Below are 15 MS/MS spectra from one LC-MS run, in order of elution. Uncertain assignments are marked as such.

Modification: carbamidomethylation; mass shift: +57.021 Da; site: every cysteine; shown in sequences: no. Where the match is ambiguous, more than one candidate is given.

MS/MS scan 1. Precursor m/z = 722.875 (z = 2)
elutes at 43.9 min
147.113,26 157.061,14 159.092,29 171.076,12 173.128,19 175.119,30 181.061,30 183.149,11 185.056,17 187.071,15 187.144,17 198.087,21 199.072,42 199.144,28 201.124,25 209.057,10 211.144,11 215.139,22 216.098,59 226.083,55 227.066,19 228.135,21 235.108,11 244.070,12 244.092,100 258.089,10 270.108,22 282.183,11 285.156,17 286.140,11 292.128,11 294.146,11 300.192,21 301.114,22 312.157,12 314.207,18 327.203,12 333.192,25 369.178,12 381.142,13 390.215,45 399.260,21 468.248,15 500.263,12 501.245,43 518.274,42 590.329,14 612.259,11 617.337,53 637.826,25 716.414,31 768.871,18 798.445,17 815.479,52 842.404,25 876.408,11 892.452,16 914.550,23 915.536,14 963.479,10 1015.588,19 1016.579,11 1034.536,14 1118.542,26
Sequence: NEGETVVVVQGWK, probability 99%
Modifications: none
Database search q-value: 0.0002
Source protein: Pyruvate kinase (G0Z839)
Peak annotations:
147.113 y1
333.192 y2
390.215 y3
518.274 y4
617.337 y5
716.414 y6
815.479 y7
914.550 y8
1015.588 y9
244.092 b2
301.114 b3
500.263 y4-H2O
501.245 y4-NH3
798.445 y7-NH3
226.083 b2-H2O
227.066 b2-NH3
612.259 b6-H2O
216.098 a2
173.128 int TV-CO
187.071 int EG
199.144 int VV
201.124 int TV
228.135 int VQ
282.183 int TVV-H2O
285.156 int VQG
300.192 int TVV
327.203 int VVQ
399.260 int TVVV
159.092 W immonium

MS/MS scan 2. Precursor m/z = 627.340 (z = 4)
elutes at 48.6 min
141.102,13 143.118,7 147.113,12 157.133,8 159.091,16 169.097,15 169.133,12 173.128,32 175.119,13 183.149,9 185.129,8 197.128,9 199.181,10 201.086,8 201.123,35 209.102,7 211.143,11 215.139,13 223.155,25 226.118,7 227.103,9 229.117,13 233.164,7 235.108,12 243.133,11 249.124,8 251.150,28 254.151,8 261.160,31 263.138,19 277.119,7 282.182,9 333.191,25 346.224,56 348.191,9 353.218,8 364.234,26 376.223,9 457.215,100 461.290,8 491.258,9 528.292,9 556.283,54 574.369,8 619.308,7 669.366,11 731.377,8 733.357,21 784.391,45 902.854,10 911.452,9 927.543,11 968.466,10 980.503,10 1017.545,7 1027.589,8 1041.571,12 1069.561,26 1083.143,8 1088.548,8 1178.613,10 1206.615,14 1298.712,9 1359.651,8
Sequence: RQGDVLDLTAHPALANEELKWK selected as M+2, probability 99%
Modifications: none
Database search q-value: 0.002
Source protein: UDP-glucose 4-epimerase (MMYC01_205873, A0A175W562)
Peak annotations:
147.113 y1
333.191 y2
461.290 y3
574.369 y4
1017.545 y8
1298.712 y11
457.215 b4
556.283 b5
669.366 b6
784.391 b7
1069.561 b10
1206.615 b11
980.503 b9-H2O
491.258 b9-NH3²⁺
1041.571 a10
282.182 int PAL
353.218 int PALA
159.091 W immonium

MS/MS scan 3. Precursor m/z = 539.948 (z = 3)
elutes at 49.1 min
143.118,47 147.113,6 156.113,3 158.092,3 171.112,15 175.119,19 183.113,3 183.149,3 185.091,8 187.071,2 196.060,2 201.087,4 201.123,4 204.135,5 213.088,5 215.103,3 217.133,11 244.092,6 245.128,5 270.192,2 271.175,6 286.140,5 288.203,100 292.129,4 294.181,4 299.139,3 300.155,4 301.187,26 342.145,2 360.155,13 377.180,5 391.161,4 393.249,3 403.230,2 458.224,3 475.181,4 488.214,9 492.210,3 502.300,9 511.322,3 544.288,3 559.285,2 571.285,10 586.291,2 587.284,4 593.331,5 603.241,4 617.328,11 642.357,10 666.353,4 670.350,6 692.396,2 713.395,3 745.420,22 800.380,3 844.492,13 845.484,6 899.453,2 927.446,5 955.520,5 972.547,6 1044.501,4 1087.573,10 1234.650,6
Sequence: AVDPFDQVKDVDIR selected as M+1, probability 99%
Modifications: none
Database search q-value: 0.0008
Source protein: Vacuolar protein sorting-associated protein 1 (MMYC01_209083, A0A175VUR8)
Peak annotations:
175.119 y1
288.203 y2
403.230 y3
502.300 y4
617.328 y5
745.420 y6
844.492 y7
972.547 y8
1087.573 y9
544.288 y9²⁺
1234.650 y10
666.353 y11²⁺
171.112 b2
286.140 b3
158.092 y1-NH3
270.192 y2-H2O
271.175 y2-NH3
955.520 y8-NH3
143.118 a2
185.091 int DP-CO
213.088 int DP
215.103 int VD
217.133 int PF-CO
244.092 int DQ
245.128 int PF
360.155 int DPF
391.161 int FDQ
458.224 int KDVD
475.181 int DPFD
488.214 int PFDQ
587.284 int PFDQV

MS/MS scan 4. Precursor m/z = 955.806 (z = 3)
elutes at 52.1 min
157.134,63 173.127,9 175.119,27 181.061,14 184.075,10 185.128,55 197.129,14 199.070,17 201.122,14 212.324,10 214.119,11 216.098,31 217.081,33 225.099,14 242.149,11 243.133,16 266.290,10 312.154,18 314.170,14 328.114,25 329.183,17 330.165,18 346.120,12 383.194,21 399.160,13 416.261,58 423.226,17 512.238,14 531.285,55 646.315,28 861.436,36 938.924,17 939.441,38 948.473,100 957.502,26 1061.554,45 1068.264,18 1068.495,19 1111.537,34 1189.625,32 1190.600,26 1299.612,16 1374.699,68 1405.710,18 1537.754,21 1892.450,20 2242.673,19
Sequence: ALESELSQIQNNYGQQISSKDDQIR selected as M+1, probability 99%
Modifications: none
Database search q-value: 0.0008
Source protein: Endocytosis protein end4 (MMYC01_200833, A0A175WHP1)
Peak annotations:
175.119 y1
416.261 y3
531.285 y4
646.315 y5
861.436 y7
948.473 y8
1061.554 y9
1189.625 y10
1374.699 y12
1537.754 y13
1111.537 y19²⁺
185.128 b2
314.170 b3
383.194 b4-H2O
512.238 b5-H2O
157.134 a2
173.127 int LS-CO
199.070 int ES-H2O
201.122 int LS
216.098 int SQ
217.081 int ES
242.149 int QI
243.133 int LE
312.154 int LES-H2O
329.183 int LSQ
330.165 int LES

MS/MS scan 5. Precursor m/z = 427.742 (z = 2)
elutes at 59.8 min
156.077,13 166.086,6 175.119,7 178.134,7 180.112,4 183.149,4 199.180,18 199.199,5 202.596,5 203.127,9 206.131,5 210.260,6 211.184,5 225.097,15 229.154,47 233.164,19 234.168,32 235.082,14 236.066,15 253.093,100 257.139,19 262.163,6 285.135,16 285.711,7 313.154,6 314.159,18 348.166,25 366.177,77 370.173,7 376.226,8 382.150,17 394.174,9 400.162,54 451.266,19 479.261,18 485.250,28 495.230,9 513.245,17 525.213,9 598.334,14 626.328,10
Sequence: none found

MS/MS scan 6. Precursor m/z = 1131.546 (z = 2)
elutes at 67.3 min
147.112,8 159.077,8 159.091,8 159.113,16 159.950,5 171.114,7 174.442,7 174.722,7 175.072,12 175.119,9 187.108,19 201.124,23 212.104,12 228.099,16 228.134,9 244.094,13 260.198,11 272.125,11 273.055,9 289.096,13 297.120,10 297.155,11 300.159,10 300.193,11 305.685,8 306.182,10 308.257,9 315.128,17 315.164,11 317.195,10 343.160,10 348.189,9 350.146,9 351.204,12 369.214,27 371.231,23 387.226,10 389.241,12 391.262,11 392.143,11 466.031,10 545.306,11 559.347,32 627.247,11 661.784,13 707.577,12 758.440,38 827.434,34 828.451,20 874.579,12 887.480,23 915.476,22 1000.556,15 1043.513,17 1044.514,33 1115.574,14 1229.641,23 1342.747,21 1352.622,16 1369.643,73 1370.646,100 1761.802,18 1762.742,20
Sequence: ASSSAN[+0.9840]GVMNINDLEAQGIELK, probability 75%; alternatively ASSSANGVMN[+0.9840]INDLEAQGIELK, probability 10%
Source protein: DUF6699 domain-containing protein (MMYC01_206464, A0A175VVU3)
Peak annotations for the leading candidate:
147.112 y1
260.198 y2
389.241 y3
559.347 y5
758.440 y7
887.480 y8
1000.556 y9
1229.641 y11
1342.747 y12
159.077 b2
371.231 y3-H2O
1043.513 y20-H2O²⁺
228.099 b3-H2O
315.128 b4-H2O
244.094 int AN[+0.9840]G
272.125 int N[+0.9840]GV
343.160 int IND

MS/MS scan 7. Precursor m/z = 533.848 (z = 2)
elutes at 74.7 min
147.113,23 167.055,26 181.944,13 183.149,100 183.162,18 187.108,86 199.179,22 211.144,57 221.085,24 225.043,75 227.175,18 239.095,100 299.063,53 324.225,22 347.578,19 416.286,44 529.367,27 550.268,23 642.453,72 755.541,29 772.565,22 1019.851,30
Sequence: DVPIILVGLK, probability 99%
Modifications: none
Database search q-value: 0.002
Source protein: GTP-binding protein rho2 (MMYC01_208075, A0A175VTI8)
Peak annotations:
147.113 y1
416.286 y4
529.367 y5
642.453 y6
755.541 y7
187.108 a2
324.225 int PII

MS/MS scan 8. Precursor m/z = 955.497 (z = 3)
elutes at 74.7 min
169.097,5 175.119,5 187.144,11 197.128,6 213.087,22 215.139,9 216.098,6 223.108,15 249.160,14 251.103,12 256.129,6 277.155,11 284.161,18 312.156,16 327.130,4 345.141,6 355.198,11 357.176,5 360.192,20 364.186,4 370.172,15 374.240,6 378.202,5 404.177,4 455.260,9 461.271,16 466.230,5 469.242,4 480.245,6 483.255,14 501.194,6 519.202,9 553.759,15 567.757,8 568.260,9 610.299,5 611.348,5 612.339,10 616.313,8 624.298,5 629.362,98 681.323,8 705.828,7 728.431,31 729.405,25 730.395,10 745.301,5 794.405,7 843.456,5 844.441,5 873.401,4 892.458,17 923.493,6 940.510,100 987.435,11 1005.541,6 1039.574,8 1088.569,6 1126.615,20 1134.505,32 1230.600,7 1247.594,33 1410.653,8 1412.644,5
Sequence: SSQTDPEKNFIYLTISVPDVPASNLK selected as M+1, probability 99%
Modifications: none
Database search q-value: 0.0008
Source protein: Protein wos2 (MMYC01_205710, A0A175W1I8)
Peak annotations:
374.240 y3
461.271 y4
629.362 y6
728.431 y7
843.456 y8
940.510 y9
1039.574 y10
1126.615 y11
404.177 b4
519.202 b5
745.301 b7
873.401 b8
987.435 b9
1134.505 b10
567.757 b10²⁺
1247.594 b11
624.298 b11²⁺
1410.653 b12
705.828 b12²⁺
611.348 y6-H2O
612.339 y6-NH3
923.493 y9-NH3
501.194 b5-H2O
169.097 int PA
187.144 int LT-CO
197.128 int VP
213.087 int DP
215.139 int LT
216.098 int SQ
249.160 int IY-CO
256.129 int PAS
277.155 int IY
284.161 int SVP
312.156 int VPD
327.130 int QTD-H2O
345.141 int QTD
355.198 int PEK
360.192 int YLT-H2O
370.172 int PASN
378.202 int YLT
469.242 int PEKN
480.245 int PDVPA
483.255 int PASNL
616.313 int PEKNF
568.260 b10²⁺ iso1

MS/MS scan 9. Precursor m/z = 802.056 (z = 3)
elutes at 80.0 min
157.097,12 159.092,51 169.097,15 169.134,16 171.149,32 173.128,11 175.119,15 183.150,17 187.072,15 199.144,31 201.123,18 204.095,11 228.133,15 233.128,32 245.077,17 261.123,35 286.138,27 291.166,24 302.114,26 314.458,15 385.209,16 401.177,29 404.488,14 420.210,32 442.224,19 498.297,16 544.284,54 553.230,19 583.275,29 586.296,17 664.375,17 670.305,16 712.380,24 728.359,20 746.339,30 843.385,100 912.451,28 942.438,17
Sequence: VVIDAVDWVGVDEYPYYESGK selected as M+1, probability 90%
Modifications: none
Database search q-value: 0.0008
Source protein: Glucan endo-1,3-beta-glucosidase eglC (MMYC01_201079, A0A175WFQ3)
Peak annotations:
291.166 y3
420.210 y4
583.275 y5
746.339 y6
843.385 y7
199.144 b2
498.297 b5
712.380 b7
171.149 a2
286.138 int DAV
553.230 int EYPY
159.092 W immonium

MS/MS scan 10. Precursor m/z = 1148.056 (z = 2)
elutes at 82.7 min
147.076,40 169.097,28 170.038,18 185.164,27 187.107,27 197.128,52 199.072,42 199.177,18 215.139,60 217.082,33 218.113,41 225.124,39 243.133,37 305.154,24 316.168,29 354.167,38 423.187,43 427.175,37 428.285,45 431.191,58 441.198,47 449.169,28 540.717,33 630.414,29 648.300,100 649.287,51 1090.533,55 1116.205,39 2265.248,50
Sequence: ELESVASGDEFLEKLPAFDAQ, probability 60%
Peak annotations:
147.076 y1
218.113 y2
648.300 y6
243.133 b2
225.124 b2-H2O
354.167 b3-H2O
441.198 b4-H2O
215.139 a2
316.168 int PAF
431.191 int PAFD
449.169 int GDEF

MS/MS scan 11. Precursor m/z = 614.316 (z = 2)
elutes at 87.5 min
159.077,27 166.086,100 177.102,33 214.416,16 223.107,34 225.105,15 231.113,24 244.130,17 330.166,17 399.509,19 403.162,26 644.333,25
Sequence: DKDLTALFTGF, probability 80%
Peak annotations:
166.086 y1
223.107 y2
244.130 b2
644.333 b6
159.077 int TG
330.166 int DLT

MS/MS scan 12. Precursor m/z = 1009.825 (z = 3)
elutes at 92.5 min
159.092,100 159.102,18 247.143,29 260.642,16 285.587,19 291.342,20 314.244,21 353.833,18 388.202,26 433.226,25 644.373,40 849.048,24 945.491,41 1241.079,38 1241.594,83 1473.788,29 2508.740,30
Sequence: VFWLPAGSSEYVPFTERDWDLLGEGR selected as M+1, probability 60%
Peak annotations:
644.373 y6
1241.079 y22²⁺
247.143 b2
433.226 b3
945.491 b9
159.092 W immonium

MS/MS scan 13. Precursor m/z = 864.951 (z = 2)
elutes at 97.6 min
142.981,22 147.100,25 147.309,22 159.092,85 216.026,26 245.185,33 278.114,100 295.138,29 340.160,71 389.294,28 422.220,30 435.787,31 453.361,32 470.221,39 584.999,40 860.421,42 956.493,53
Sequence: YNIPTDGVPAGNWVLL, probability 60%
Peak annotations:
245.185 y2
278.114 b2
860.421 b8
340.160 int PAGN
470.221 int PTDGV
159.092 W immonium

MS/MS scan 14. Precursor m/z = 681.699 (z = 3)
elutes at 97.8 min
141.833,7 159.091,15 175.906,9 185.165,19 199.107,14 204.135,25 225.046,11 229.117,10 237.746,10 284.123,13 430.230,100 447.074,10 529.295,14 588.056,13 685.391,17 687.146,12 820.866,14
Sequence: VIFDWIDQDLIGVVPEGK, probability 60%
Peak annotations:
204.135 y2
430.230 y4
529.295 y5
685.391 y7
185.165 a2
229.117 int ID
284.123 int PEG
159.091 W immonium

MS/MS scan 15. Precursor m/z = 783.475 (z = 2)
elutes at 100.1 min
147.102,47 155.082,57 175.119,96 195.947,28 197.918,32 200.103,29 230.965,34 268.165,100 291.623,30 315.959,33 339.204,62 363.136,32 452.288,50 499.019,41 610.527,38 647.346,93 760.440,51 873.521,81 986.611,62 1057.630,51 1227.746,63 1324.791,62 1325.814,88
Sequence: LQPGLAILIPFLDR, probability 99%
Modifications: none
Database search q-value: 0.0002
Source protein: Stomatin-like protein 2, mitochondrial (MMYC01_202508, A0A175WDE0)
Peak annotations:
175.119 y1
647.346 y5
760.440 y6
873.521 y7
986.611 y8
1057.630 y9
1227.746 y11
1324.791 y12
339.204 b3
155.082 int PG
268.165 int PGL
452.288 int PGLAI

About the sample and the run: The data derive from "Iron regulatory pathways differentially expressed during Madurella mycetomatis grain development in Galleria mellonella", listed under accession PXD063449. The sample comes from Madurella mycetomatis. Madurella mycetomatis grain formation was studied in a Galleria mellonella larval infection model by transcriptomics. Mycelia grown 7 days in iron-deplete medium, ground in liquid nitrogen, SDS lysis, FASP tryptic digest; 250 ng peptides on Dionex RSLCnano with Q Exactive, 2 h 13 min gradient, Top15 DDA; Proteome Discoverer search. Sample conditions: strain: MM55; material: mycelia; treatment: iron limitation; time: 7 days; medium: iron-deplete yeast nitrogen base with glucose and glutamine, pH 6.5; extract: SDS lysate, FASP tryptic digest. enzyme=trypsin. Tandem mass spectra were obtained on Q Exactive by means of HCD fragmentation.